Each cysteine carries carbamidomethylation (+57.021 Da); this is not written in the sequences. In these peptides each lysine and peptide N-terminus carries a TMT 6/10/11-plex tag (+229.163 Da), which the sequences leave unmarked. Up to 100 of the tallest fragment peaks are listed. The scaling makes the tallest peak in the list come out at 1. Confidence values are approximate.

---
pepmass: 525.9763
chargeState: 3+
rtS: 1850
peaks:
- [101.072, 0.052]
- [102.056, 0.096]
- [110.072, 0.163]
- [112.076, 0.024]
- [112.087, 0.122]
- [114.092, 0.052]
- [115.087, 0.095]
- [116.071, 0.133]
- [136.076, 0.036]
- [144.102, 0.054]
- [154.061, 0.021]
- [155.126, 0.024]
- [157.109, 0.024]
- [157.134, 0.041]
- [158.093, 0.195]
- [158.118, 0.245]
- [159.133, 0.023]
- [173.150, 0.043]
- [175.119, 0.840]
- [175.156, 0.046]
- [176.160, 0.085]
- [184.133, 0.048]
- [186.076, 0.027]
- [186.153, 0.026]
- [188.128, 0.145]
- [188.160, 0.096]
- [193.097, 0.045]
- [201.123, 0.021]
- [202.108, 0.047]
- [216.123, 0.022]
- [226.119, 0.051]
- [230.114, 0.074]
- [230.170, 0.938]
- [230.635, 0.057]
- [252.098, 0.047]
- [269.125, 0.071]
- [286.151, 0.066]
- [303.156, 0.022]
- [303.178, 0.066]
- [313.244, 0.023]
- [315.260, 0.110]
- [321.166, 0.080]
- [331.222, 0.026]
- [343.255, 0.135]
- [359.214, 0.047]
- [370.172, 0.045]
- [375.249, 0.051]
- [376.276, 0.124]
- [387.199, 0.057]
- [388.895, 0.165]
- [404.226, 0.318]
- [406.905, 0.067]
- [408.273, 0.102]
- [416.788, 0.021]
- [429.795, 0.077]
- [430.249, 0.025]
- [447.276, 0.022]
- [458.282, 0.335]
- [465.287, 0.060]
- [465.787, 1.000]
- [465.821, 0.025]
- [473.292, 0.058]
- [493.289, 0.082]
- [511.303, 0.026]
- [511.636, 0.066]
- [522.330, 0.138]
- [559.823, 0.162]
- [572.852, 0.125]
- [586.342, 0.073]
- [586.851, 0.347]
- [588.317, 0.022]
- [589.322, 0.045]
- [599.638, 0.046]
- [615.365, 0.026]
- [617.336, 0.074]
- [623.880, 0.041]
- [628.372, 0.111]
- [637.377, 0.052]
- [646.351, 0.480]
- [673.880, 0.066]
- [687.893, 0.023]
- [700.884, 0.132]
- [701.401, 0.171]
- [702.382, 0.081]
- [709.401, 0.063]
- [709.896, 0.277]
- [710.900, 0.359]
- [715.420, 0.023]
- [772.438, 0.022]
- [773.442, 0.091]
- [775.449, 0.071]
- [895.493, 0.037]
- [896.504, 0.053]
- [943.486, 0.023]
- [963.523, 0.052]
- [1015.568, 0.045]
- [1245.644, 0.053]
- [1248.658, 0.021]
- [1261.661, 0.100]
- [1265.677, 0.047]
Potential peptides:
#1 LDKDLETQR (prob. 0.99)
Modifications: only the fixed ones
Formula: C62[13C]8H120N16[15N]2O22
Precursor mass error: +2.3 ppm
Intensity explained: 56%
Protein: Serine/threonine-protein kinase TAO1 (Taok1, Q5F2E8)
Residues: 496-504
Protein's organism: Mus musculus
Fragment ions: 465.787 is b(4)++; 230.170 is tag ion; 175.119 is y(1)+; 646.351 is y(5)+; 586.851 is b(6)++; 458.282 is b(2)+; 404.226 is y(3)+; 158.093 is y(1)-NH3+; 701.401 is b(8)++; 559.823 is y(7)++; 522.330 is b(5)++; 343.255 is b(1)+; 112.087 is imm. R-NH3; 628.372 is b(7)-H2O++; 315.260 is a(1)+; 408.273 is b(3)++; 102.056 is imm. E; 230.114 is int. TQ; 617.336 is y(8)++; 303.178 is y(2)+; 286.151 is y(2)-NH3+; 473.292 is int. DK; 387.199 is y(3)-NH3+; 637.377 is b(7)++; 101.072 is imm. Q; 157.109 is y(1)-H2O+; 715.420 is int. KDLE; 588.317 is int. DKD

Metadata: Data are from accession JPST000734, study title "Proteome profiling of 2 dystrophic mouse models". The sample is from Mus musculus. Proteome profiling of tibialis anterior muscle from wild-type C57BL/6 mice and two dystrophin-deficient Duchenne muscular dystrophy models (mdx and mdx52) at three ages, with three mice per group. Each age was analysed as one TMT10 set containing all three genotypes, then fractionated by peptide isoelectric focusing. Sample conditions: strain: C57BL/6 background; material: tibialis anterior muscle; health: mixed: healthy and Duchenne muscular dystrophy models; time: 16 weeks of age; multiplexed genotypes: wild type, mdx, mdx52 (3 mice each); fraction: IEF fraction 52. Enzyme: trypsin. Measured on Q Exactive (HCD).